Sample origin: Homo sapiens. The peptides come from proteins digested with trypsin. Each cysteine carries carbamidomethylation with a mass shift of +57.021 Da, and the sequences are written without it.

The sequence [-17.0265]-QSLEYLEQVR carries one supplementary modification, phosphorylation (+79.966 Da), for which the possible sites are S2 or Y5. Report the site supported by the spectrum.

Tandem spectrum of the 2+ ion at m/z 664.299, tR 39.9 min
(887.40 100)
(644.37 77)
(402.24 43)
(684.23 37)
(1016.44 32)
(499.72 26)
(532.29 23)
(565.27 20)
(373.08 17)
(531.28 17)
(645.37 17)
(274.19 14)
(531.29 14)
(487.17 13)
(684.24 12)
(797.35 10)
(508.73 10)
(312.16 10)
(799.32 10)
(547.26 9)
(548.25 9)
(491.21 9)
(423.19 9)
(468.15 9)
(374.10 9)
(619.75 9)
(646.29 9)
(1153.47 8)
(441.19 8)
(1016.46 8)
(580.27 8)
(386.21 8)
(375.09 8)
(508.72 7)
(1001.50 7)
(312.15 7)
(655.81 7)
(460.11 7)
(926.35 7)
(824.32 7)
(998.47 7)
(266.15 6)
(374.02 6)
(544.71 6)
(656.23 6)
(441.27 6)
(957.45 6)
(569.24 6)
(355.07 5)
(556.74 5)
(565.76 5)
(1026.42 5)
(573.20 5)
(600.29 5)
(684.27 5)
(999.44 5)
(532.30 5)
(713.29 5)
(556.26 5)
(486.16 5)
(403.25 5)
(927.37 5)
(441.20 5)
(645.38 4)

Take y8++ at 565.27, y6 at 887.40 and y7 at 1016.44: this evidence fits Y5 and not S2. The site is Y5, that is, [-17.0265]-QSLEY[+79.9663]LEQVR.

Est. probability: 99%
Ion assignments: 274.19 is y2 | 312.16 is b3 | 373.08 is EY[+79.9663] internal | 402.24 is y3 | 423.19 is b4-H2O | 441.20 is b4 | 468.15 is LEY[+79.9663]-H2O internal | 486.16 is LEY[+79.9663] internal | 499.72 is y7-H2O++ | 508.73 is y7++ | 531.29 is y4 | 556.26 is y8-H2O++ | 556.74 is y8-NH3++ | 565.27 is y8++ | 644.37 is y5 | 684.23 is b5 | 887.40 is y6 | 926.35 is b7 | 1016.44 is y7 | 1153.47 is b9